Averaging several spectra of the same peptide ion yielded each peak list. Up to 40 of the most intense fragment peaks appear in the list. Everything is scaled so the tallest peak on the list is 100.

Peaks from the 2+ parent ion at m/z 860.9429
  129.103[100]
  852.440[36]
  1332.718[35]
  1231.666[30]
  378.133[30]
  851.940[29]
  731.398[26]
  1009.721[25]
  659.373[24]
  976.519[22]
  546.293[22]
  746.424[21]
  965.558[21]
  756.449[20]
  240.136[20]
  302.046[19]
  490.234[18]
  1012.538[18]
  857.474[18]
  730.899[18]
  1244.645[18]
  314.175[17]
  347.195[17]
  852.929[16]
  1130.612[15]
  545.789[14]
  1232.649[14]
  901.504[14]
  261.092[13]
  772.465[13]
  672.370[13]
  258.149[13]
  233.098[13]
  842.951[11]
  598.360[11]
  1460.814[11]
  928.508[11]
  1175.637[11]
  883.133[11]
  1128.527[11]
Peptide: MEKTTTQELLAQAEK (confidence 99%)
Modified residues: none | Molecular formula: C72H125N19O27S | Calculated mass: 1719.8713 Da | Intensity explained: 61% | Backbone bonds with an ion: 9 of 14 | Protein match: Zinc uptake regulation protein (zur, P0AC51) | Protein positions: 1-15 | Species: Escherichia coli | Order not fixed by the main ion series: M1-E2, T6-Q7, A11-Q12, A13-K15
Assigned peaks: y1-H2O 129.10, a2 233.10, y2-H2O 258.15, b2 261.09, y3 347.20, b4 490.23, y5 546.29, y6 659.37, y13 2+ 730.90, y13 2+ isotope 731.40, y7 772.47, parent-H2O 2+ 851.94, parent-NH3 2+ 852.44, parent-NH3 2+ isotope 852.93, y8 901.50, y9-NH3 1012.54, y10 1130.61, y11 1231.67, y11 isotope 1232.65, y12 1332.72, y13 1460.81

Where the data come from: The biological source of the sample is Escherichia coli. Fragmentation was carried out by HCD.